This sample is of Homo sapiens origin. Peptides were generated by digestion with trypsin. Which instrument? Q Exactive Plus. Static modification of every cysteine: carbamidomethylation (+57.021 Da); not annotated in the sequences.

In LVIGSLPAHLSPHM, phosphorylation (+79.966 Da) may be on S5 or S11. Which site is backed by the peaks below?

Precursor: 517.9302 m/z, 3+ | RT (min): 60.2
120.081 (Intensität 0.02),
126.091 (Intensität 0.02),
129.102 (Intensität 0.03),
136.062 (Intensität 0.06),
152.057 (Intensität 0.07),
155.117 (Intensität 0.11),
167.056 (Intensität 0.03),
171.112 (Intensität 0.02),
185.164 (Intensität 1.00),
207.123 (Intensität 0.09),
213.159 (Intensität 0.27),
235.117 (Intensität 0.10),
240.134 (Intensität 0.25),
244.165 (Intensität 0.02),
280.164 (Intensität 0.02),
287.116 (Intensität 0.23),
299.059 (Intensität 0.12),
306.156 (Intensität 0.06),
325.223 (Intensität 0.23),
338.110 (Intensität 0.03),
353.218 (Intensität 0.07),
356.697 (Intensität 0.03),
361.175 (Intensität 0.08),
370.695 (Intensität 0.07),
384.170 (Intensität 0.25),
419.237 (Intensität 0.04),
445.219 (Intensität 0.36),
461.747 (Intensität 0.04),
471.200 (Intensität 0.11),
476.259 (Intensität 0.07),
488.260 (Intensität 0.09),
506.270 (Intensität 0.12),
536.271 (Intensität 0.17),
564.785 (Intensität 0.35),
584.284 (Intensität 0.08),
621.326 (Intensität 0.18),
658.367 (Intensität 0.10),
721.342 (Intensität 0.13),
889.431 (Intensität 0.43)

The modified site is S5, giving LVIGS(ph)LPAHLSPHM. The modification must be on S5, not on S11, to fit y_8^2 at 445.219, y_6 at 721.342 and y_8 at 889.431.

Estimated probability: 0.99
Matched peaks: y_2 = 287.116 | y_3 = 384.170 | y_4 = 471.200 | y_5 = 584.284 | y_6 = 721.342 | y_6^2 = 361.175 | y_8 = 889.431 | y_8^2 = 445.219 | b_2 = 213.159 | y_10-H3PO4^2 = 536.271 | y_11-H3PO4^2 = 564.785 | y_12-H3PO4^2 = 621.326 | a_2 = 185.164 | internal IG = 171.112 | internal PH-CO = 207.123 | internal PH = 235.117 | internal PAH = 306.156 | internal IGS(ph) = 338.110 | internal LPAH = 419.237 | internal PAHLS = 506.270